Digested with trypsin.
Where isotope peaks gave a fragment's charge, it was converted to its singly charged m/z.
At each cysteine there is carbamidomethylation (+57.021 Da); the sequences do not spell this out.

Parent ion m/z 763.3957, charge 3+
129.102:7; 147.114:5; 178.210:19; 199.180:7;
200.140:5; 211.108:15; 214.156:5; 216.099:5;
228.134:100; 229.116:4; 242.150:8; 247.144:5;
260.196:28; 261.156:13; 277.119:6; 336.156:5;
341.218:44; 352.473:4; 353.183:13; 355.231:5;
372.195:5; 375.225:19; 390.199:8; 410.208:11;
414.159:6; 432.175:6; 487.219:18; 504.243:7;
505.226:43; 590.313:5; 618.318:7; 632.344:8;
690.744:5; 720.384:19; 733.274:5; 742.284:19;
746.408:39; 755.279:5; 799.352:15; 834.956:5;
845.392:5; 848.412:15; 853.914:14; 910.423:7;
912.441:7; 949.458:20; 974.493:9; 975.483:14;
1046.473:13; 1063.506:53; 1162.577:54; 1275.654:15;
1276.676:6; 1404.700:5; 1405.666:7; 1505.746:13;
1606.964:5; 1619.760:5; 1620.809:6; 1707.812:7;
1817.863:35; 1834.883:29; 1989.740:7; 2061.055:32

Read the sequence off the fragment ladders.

With a charge of 3+, the precursor at m/z 763.3957 amounts to 2287.165 Da as a neutral molecule.

From the C-terminus, the y series, with water plus one proton (19.018) as its origin:
y1 147.114: +128.096 = K
y2 261.156: +114.042 = N
y3 390.199: +129.043 = E
y4 504.243: +114.044 = N
y5 632.344: +128.101 = K
y7 848.412: +216.068 = a mass that would fit D + T, or E + S
y8 949.458: +101.046 = T
y9 1063.506: +114.048 = N
y10 1162.577: +99.071 = V
y11 1275.654: +113.077 = L/I
y12 1404.700: +129.046 = E
y13 1505.746: +101.046 = T
y ion 1834.883: +329.137 = residues left unassigned
y ion 2061.055: +226.172 = maybe L/I + L/I
Interval from the last y ion to the full peptide (MH+): 227.12 = a mass that would fit L/I + N, or Q + V

b ladder, read from the N-terminal end, beginning with a proton (1.007):
b2 228.134: +227.127 = a mass that would fit A + R, or L/I + N, or Q + V
b3 341.218: +113.084 = L/I

b 341.218 plus y 1834.883 differs from the neutral mass plus two protons by 113.08 = L/I

What the steps support is [gap 227.127]LL[gap 329.137]TELVNT[gap 216.068]KNENK; they leave the rest open. I and L are not distinguished.

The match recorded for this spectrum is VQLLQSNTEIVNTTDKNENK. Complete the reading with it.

- VQ: calculated 227.127, observed 227.127
- QSN: calculated 329.134, observed 329.137
- TD: calculated 216.075, observed 216.068
Calculated mass 2287.166 Da; observed 2287.165 Da.

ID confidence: very high
Peak annotations:
129.102,y1-18
147.114,y1
200.140,a2
211.108,b2-17
214.156,QL-28 internal
216.099,QS internal
228.134,b2
242.150,QL internal
261.156,y2
341.218,b3
390.199,y3
432.175,SNTE internal
487.219,y4-17
504.243,y4
632.344,y5
845.392,y15-17^2+
848.412,y7
853.914,y15^2+
949.458,y8
974.493,y17^2+
1046.473,y9-17
1063.506,y9
1162.577,y10
1275.654,y11
1404.700,y12
1505.746,y13
1817.863,y16-17
1834.883,y16
2061.055,y18